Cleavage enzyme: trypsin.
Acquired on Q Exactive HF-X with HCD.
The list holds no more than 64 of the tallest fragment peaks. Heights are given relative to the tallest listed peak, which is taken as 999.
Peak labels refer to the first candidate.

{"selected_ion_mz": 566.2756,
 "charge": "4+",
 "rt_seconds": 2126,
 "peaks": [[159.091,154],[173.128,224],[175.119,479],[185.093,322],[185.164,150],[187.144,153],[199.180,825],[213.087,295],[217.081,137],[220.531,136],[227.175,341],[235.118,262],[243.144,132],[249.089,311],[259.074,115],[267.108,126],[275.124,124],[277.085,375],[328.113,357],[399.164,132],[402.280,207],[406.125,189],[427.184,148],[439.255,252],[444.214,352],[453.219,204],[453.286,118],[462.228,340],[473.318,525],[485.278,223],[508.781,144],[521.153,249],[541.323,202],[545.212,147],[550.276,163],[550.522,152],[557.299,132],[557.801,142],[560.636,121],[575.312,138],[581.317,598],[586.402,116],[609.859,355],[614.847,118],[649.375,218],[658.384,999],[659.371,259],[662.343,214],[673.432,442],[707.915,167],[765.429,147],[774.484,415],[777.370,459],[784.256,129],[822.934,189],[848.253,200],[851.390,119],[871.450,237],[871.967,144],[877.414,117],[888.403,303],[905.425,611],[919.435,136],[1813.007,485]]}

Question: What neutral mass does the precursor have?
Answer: Result 2261.073 Da; calc: (m/z − 1.00728) × 4.

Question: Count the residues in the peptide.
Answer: The peptide is 20 residues long.

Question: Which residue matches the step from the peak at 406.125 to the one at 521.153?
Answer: The distance between the peaks is 115.028, which fits the residue mass of aspartate (D), 115.027.

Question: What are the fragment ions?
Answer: y1+ 175.119, b2-CH4SO+ 213.087, int(PH) 235.118, a2+ 249.089, b2-H2O+ 259.074, b2+ 277.085, int(DPD) 328.113, y3+ 402.280, b3+ 406.125, int(PDDV) 427.184, y12+++ 439.255, y4+ 473.318, b4+ 521.153, y10++ 541.323, precursor-CH4SO++++ 550.276, precursor-CH4SO++++ isotope 550.522, y16+++ 581.317, y5+ 586.402, y11++ 609.859, y12-H2O++ 649.375, y12++ 658.384, y6+ 673.432, y13++ 707.915, y14++ 765.429, y7+ 774.484, b7-CH4SO+ 784.256, y15++ 822.934, b7+ 848.253

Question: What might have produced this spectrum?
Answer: {"M(ox)EEDPDDVPHGHITSLAVKR": 0.99}

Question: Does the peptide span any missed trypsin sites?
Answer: 1, C-terminal to K19.